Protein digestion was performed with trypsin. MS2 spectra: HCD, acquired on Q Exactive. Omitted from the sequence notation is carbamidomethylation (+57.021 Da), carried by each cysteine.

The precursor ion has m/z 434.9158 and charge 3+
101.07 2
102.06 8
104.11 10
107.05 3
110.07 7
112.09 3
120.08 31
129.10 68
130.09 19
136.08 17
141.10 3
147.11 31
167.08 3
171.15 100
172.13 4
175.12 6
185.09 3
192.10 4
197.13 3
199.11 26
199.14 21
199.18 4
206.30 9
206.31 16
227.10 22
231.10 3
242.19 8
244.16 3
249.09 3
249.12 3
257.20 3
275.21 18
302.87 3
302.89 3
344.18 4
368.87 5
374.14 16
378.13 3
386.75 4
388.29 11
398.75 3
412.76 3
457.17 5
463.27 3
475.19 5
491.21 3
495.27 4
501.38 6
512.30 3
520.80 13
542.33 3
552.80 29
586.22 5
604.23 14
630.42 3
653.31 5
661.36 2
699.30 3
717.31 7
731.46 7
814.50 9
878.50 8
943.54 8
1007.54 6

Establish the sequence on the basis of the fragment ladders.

With m/z 434.9158 and charge 3+, the precursor has a neutral mass of 1301.726 Da.

y series read C-terminus first; origin at water plus a proton (19.018):
y1 147.11: +128.09 = K
y2 275.21: +128.10 = K
y3 388.29: +113.08 = L/I
y4 501.38: +113.09 = L/I
y5 630.42: +129.04 = E
y6 731.46: +101.04 = T
y7 878.50: +147.04 = M(+15.99)
y8 1007.54: +129.04 = E
Gap from the last y ion to MH+: 295.19 = residues not identified by this step

Partial sequence: <295.19>EM(ox)TELLKK. Each L may be isoleucine.

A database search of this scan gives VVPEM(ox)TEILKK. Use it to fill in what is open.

295.19 Da is VVP, whose residues add up to 295.190.
Its calculated mass is 1301.726 Da, and the precursor gives 1301.726.

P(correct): 99%
Fragment ions: 102.06 = Imm-E | 129.10 = y1-H2O | 130.09 = y1-NH3 | 147.11 = y1 | 171.15 = a2 | 199.14 = b2 | 257.20 = y2-H2O | 275.21 = y2 | 344.18 = int TEI | 368.87 = y9^3 | 374.14 = int PEM(ox) | 378.13 = int EM(ox)T | 388.29 = y3 | 475.19 = int PEM(ox)T | 491.21 = int M(ox)TEI | 495.27 = y8-H2O^2 | 501.38 = y4 | 520.80 = y9-CH4SO^2 | 552.80 = y9^2 | 604.23 = int PEM(ox)TE | 630.42 = y5 | 717.31 = int PEM(ox)TEI | 731.46 = y6 | 814.50 = y7-CH4SO | 878.50 = y7 | 943.54 = y8-CH4SO | 1007.54 = y8